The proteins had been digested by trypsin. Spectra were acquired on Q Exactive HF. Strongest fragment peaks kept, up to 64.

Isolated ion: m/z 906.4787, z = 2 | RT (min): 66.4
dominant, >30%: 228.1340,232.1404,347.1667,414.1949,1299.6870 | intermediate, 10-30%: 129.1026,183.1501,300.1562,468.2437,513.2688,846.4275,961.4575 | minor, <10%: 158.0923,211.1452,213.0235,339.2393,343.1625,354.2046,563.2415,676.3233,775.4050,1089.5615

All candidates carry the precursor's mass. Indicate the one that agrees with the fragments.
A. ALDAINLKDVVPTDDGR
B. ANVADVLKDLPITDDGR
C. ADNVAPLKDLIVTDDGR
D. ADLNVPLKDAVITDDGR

The answer is ADLNVPLKDAVITDDGR, option D.

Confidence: 99%
Assignments: 158.0923 [y1-NH3], 183.1501 [int(PL-CO)], 211.1452 [int(PL)], 228.1340 [int(LN)], 232.1404 [y2], 300.1562 [b3], 339.2393 [int(PLK)], 343.1625 [int(DLN)], 347.1667 [y3], 414.1949 [b4], 513.2688 [b5], 563.2415 [y5], 676.3233 [y6], 775.4050 [y7], 846.4275 [y8], 961.4575 [y9], 1089.5615 [y10], 1299.6870 [y12]